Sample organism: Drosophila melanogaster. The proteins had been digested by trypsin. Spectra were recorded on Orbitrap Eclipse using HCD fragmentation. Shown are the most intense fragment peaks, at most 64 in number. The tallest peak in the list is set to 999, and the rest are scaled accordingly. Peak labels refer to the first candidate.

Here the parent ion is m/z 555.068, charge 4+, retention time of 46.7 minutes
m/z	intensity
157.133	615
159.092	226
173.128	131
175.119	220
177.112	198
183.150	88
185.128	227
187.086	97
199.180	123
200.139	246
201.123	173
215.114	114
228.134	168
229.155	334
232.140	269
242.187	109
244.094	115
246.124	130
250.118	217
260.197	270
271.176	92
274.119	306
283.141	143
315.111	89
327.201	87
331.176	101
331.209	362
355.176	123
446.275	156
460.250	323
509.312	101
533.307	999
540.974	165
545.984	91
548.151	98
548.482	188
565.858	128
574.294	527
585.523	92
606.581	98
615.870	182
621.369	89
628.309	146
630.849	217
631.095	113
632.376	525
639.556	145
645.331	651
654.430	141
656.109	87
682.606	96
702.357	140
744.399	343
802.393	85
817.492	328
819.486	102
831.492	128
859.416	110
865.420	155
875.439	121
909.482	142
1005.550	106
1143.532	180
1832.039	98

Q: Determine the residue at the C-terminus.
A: R (arginine).

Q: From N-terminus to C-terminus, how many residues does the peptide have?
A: Residue count: 20.

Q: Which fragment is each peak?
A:
175.119  y1 +R
232.140  y2 +G
331.209  y3 +V
460.250  y4 +E
574.294  y5 +N
645.331  y6 +A
744.399  y7 +V
875.439  y8 +M
185.128  b2 +AI
271.176  b5++ +LSR
654.430  b6 +L
817.492  b7 +Y
215.114  y2-NH3
628.309  y6-NH3
157.133  a2

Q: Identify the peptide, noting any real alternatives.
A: {"AILSRLYGKNILMVANEVGR": 0.99}

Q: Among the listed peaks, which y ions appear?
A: y1, y2, y3, y4, y5, y6, y7 and y8.

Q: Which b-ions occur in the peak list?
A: b2, b5, b6 and b7.

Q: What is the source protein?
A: ATP synthase subunit gamma, mitochondrial (ATPsyngamma, O01666), residues 138 to 157.

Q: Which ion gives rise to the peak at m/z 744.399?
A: m/z: 744.399 | Ion: y7 | Description: the last 7 residues (VANEVGR), charge 1+